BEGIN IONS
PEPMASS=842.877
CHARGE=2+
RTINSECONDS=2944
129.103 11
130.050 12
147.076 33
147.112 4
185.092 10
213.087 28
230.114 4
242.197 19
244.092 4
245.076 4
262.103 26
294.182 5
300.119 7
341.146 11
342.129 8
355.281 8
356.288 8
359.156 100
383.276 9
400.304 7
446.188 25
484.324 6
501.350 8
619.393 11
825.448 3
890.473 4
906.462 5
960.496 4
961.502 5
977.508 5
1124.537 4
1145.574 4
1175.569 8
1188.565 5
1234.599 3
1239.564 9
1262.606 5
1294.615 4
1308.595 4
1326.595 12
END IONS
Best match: RIITYNEAM[+31.9898]DSPDQ
Match confidence: 0.90
PTMs: dioxidation on M9 | Molecular formula: C69H109N19O28S | Calculated mass: 1683.7410 Da | Matched intensity: 77% | Measured neutral mass: 1683.739 Da
Matched peaks:
m/z 130.050: y1-17
m/z 147.076: y1
m/z 185.092: SP internal
m/z 213.087: PD internal
m/z 242.197: a2
m/z 244.092: y2-18
m/z 245.076: y2-17
m/z 262.103: y2
m/z 300.119: DSP internal
m/z 341.146: y3-18
m/z 342.129: y3-17
m/z 355.281: a3
m/z 359.156: y3
m/z 383.276: b3
m/z 446.188: y4
m/z 484.324: b4
m/z 890.473: b7
m/z 961.502: b8
m/z 1124.537: b9
m/z 1239.564: b10
m/z 1308.595: b11-18
m/z 1326.595: b11

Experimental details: The sample comes from Mus musculus. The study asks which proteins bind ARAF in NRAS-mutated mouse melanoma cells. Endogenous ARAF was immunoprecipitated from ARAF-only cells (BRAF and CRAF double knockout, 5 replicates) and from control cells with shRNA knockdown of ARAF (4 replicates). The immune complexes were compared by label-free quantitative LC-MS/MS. Experimental condition: strain: NRAS-mutated mouse melanoma cells; material: cultured melanoma cells; medium: HAM F-12 with 10% fetal bovine serum; extract: anti-ARAF immunoprecipitation, on-bead tryptic digest. Cleaved with trypsin. Fragmentation by HCD; spectra measured on Q Exactive HF-X.